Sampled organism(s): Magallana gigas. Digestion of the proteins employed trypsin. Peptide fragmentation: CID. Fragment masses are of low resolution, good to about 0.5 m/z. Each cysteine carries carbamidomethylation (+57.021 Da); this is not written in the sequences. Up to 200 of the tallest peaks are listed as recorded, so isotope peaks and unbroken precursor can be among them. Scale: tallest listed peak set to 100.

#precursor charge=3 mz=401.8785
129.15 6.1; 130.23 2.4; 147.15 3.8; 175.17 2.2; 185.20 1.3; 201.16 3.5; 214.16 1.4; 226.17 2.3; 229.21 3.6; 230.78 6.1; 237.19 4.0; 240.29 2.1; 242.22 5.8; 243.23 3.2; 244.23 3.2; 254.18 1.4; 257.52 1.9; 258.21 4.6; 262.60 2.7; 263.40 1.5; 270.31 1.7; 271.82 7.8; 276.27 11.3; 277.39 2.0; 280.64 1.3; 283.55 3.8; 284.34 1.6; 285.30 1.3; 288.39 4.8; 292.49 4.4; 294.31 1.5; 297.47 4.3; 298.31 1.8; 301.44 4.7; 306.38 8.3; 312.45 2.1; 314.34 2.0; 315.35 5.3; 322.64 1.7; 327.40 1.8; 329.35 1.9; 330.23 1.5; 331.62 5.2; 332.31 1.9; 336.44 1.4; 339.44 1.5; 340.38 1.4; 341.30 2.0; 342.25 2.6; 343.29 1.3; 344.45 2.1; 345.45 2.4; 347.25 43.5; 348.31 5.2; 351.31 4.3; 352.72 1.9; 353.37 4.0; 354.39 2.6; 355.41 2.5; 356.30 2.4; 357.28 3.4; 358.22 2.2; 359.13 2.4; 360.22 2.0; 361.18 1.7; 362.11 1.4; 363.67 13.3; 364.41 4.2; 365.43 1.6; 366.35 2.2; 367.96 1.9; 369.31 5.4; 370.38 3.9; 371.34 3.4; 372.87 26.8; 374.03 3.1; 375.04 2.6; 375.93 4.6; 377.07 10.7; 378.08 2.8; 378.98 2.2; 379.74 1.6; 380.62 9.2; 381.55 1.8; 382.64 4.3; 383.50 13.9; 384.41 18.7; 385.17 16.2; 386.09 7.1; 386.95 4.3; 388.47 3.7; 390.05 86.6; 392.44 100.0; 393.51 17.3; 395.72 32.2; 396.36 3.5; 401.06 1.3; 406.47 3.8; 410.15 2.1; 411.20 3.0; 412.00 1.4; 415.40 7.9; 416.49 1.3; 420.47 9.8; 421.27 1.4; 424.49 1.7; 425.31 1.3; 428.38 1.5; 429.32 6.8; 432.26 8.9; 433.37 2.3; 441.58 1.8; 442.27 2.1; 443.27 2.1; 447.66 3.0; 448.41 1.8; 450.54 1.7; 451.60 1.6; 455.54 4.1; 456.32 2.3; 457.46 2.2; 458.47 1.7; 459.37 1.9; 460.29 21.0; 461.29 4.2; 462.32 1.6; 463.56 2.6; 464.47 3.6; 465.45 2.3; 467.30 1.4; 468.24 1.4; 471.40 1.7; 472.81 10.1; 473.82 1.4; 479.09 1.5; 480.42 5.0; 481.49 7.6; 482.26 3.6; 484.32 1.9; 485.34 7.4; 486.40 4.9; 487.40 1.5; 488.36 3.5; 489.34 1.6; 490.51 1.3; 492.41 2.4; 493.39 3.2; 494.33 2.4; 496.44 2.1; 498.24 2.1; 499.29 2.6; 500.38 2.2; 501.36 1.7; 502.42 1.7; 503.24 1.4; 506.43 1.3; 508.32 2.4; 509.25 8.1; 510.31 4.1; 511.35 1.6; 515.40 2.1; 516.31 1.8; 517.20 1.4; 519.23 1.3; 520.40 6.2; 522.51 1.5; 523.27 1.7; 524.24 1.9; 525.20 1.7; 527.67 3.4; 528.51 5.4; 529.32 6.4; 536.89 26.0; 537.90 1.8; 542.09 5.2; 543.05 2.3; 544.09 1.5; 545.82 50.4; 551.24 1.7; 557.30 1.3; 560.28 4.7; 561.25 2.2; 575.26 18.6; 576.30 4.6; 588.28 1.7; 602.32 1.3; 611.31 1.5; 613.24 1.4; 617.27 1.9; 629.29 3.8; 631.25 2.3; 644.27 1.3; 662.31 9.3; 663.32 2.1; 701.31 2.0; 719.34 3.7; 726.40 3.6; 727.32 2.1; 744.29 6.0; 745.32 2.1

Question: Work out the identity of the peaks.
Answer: 147.15 y1 +K, 276.27 y2 +E, 347.25 y3 +A, 460.29 y4 +L, 575.26 y5 +D, 662.31 y6 +S, 719.34 y7 +G, 545.82 y10 2+ +KNE, 242.22 b2 +LK, 485.34 b4 +NE, 629.29 b6 +GS, 372.87 b7 2+ +D, 472.81 y9-H2O 2+, 536.89 y10-H2O 2+, 306.38 b6-H2O 2+, 363.67 b7-H2O 2+, 420.47 b8-H2O 2+, 395.72 parent-H2O 3+, 461.29 y4 13C, 576.30 y5 13C, 663.32 y6 13C

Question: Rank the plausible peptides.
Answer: LKNEGSDLAEK
Match confidence: 99%
Alternatives: none in contention

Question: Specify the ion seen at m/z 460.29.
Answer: m/z 460.29 is labelled y4, which refers to the last 4 residues (LAEK), charge 1+.

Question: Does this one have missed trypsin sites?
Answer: The enzyme failed to cut after K2, giving a count of 1.

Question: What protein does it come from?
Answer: Dolichyl-diphosphooligosaccharide--protein glycosyltransferase subunit 1 (CGI_10023347, K1QWZ6), residues 531 to 541 (other genes whose proteins hold it: 3).